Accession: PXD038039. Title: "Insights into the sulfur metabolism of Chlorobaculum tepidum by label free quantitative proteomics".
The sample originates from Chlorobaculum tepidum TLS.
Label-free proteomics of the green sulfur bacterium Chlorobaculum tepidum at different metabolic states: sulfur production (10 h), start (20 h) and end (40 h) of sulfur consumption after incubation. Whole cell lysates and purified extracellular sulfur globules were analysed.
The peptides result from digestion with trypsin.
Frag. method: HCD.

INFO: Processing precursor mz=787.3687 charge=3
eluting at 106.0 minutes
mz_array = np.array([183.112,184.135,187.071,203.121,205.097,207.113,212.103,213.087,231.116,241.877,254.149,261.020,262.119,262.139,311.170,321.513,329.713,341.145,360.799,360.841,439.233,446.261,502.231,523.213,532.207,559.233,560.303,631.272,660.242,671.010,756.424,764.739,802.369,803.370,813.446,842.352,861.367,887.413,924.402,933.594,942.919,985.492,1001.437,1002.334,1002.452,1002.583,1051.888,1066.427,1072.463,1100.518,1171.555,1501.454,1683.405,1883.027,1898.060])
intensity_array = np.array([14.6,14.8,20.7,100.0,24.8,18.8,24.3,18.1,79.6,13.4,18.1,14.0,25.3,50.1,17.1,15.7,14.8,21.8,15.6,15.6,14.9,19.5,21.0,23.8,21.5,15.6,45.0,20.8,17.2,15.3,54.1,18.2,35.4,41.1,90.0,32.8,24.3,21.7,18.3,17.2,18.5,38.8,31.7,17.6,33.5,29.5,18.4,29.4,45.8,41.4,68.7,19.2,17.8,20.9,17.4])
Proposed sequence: VMVGDETEQTVADGDGPVNALDK (confidence 99%)
Modified residues: none
Formula: C97H158N26O40S
Calculated mass: 2359.0849 Da
Error: -0.3 ppm
Matched intensity: 49%
Bond coverage: 12 of 22
Organism: Chlorobaculum tepidum
Neutral mass: 2359.084 Da
Order taken from the database: V1-M2, V3-D5, T7-E8, Q9-V11, G14-D15, P17-V18, A20-L21, D22-K23
Matched peaks: 262.14 [y2+ +DK], 446.26 [y4+ +AL], 560.30 [y5+ +N], 756.42 [y7+ +PV], 813.45 [y8+ +G], 985.49 [y10+ +GD], 1100.52 [y11+ +D], 1171.56 [y12+ +A], 231.12 [b2+ +VM], 502.23 [b5+ +VGD], 631.27 [b6+ +E], 861.37 [b8+ +TE], 1072.46 [b10-H2O+], 203.12 [a2+], 187.07 [int. AD], 254.15 [int. GPV], 311.17 [int. PVN]